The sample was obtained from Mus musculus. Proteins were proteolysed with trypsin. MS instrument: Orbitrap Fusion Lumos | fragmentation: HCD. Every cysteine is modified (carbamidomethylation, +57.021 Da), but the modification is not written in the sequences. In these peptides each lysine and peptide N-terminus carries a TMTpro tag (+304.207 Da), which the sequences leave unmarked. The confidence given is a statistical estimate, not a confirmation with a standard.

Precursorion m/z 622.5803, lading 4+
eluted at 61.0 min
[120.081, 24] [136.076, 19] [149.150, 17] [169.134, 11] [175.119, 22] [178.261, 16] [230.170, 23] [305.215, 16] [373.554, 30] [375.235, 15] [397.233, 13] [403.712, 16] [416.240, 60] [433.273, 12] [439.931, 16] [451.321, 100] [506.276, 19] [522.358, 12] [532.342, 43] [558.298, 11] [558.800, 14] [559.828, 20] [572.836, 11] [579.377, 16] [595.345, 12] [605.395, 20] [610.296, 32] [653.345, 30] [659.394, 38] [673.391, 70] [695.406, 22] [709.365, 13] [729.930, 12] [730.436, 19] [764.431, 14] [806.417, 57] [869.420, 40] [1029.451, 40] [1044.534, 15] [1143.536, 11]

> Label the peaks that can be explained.
120.081  immonium F
175.119  y1
305.215  tag ion
373.554  b4^3
375.235  y3
397.233  b5^3
416.240  b6^3
506.276  y4
559.828  b4^2
595.345  b5^2
653.345  y5
673.391  b7^2
729.930  b8^2
730.436  b8^2 iso1
869.420  y7
1029.451  y8

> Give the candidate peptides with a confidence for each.
HKEDAGVICSEFMSLR [confident, 99%]

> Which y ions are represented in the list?
y1, y3, y4, y5, y7 and y8.

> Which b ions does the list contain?
b4, b5, b6, b7 and b8.

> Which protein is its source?
Scavenger receptor cysteine-rich type 1 protein M130 (Cd163, Q2VLH6), residues 810 to 825.

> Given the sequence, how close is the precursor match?
Compared with the calculated m/z (622.5800), the error amounts to +0.6 ppm.